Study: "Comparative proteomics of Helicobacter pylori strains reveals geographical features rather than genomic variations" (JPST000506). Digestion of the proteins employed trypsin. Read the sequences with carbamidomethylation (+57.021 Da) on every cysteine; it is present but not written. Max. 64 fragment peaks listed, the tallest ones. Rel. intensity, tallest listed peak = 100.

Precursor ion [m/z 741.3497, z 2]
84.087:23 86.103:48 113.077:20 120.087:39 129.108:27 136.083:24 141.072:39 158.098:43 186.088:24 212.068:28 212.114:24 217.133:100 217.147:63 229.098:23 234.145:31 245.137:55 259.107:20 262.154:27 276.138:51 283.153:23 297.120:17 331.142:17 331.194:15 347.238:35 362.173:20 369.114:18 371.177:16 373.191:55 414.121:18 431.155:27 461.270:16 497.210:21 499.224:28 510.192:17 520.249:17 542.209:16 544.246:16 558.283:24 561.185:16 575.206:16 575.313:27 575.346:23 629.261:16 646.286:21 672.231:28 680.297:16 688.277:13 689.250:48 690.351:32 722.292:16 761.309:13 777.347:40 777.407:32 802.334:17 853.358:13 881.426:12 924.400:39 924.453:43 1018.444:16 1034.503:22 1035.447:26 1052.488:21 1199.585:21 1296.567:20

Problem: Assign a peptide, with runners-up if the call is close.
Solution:
1. NAPFQFSDNNLSK (prob. 99%)

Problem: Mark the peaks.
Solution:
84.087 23 ?
86.103 48 ?
113.077 20 ?
120.087 39 ?
129.108 27 ?
136.083 24 ?
141.072 39 ?
158.098 43 a2+
186.088 24 b2+
212.068 28 ?
212.114 24 ?
217.133 100 ?
217.147 63 ?
229.098 23 ?
234.145 31 y2+
245.137 55 ?
259.107 20 ?
262.154 27 ?
276.138 51 ?
283.153 23 ?
297.120 17 ?
331.142 17 ?
331.194 15 ?
347.238 35 y3+
362.173 20 ?
369.114 18 ?
371.177 16 ?
373.191 55 internal-PFQ
414.121 18 ?
431.155 27 internal-SDNN
461.270 16 y4+
497.210 21 ?
499.224 28 ?
510.192 17 ?
520.249 17 ?
542.209 16 ?
544.246 16 ?
558.283 24 b5+
561.185 16 ?
575.206 16 ?
575.313 27 y5+
575.346 23 ?
629.261 16 ?
646.286 21 ?
672.231 28 ?
680.297 16 ?
688.277 13 ?
689.250 48 ?
690.351 32 y6+
722.292 16 ?
761.309 13 ?
777.347 40 y7+
777.407 32 ?
802.334 17 ?
853.358 13 ?
881.426 12 ?
924.400 39 ?
924.453 43 y8+
1018.444 16 ?
1034.503 22 y9-H2O+
1035.447 26 y9-NH3+
1052.488 21 y9+
1199.585 21 y10+
1296.567 20 ?

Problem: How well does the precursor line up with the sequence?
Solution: -6.6 ppm, based on a calculated m/z of 741.3546.